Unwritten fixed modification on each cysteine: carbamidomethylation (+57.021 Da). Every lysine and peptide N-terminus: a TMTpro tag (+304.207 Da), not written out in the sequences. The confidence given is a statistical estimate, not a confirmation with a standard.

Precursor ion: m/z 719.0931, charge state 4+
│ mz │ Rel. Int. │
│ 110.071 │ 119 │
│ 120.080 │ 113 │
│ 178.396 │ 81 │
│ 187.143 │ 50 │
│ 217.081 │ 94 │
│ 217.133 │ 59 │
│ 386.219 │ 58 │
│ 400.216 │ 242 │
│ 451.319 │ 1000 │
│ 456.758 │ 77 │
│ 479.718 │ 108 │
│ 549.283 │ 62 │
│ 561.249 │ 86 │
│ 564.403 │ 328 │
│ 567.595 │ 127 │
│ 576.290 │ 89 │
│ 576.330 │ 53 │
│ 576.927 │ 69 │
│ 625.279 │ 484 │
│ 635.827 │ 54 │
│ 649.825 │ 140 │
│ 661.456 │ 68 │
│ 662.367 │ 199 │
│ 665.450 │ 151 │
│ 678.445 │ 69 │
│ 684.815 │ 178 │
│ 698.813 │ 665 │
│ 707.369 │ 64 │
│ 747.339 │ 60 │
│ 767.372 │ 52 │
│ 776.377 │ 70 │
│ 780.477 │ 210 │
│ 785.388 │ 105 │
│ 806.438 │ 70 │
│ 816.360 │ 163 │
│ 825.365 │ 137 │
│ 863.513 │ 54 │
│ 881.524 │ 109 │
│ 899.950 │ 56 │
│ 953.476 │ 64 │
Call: AAEMVPDLPS[+79.9663]PPMEAPAPASNPSGR (prob. 0.60) / ESRENGGT[+79.9663]EPDASAPAEPGWK (prob. 0.10)
Measured neutral mass: 2872.343 Da
Peak labels, assuming the first: 576.330 b3; 625.279 y24^4; 707.369 b4; 767.372 y8-H2O; 785.388 y8; 806.438 b5; 953.476 y10

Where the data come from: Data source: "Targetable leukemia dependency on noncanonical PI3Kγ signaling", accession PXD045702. The sample material stems from Homo sapiens. The sample: extract: phosphopeptide enrichment (Fe-NTA). Digested with trypsin. The fragmentation method was HCD, and the measurements were made on Orbitrap Fusion Lumos.